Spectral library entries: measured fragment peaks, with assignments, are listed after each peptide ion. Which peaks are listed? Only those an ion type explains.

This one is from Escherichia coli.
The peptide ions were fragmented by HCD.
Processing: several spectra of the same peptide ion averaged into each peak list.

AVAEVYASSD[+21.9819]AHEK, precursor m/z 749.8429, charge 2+
102.055 51 imm E
110.071 96 imm H
129.102 87 y1-18
130.086 34 y1-17
136.076 18 imm Y
143.118 100 a2
147.113 58 y1
171.113 93 b2
242.150 43 b3
258.145 34 y2-18
276.155 17 y2
371.193 27 b4
372.190 14 b4 iso1
484.255 11 y4
795.326 12 y7
866.362 23 y8
1015.434 78 b10
1029.421 43 y9
1058.477 13 a11
1086.471 27 b11
1128.494 24 y10
1257.543 15 y11
1328.577 35 y12
Certainty: secure, 99%

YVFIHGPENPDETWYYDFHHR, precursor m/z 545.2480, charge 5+
120.081 57 imm F
136.076 100 imm Y
155.081 5 internal GP
159.092 50 imm W
175.119 29 y1
213.087 19 internal PD
225.122 5 y3^2
235.144 51 a2
245.127 6 b2-18
260.138 10 internal TW-28
263.139 14 b2
288.133 7 internal TW
298.655 8 y4^2
312.178 25 y2
342.128 8 internal PDE
356.169 6 y5^2
398.216 7 internal FIH
421.185 7 internal HGPE
437.703 14 y6^2
449.237 13 y3
519.234 19 y7^2
529.256 6 b9^2
596.307 25 y4
603.766 10 y8-17^2
612.270 9 y8^2
711.330 23 y5
874.393 27 y6
943.459 7 b8
1037.458 17 y7
1057.503 8 b9
Certainty: secure, 99%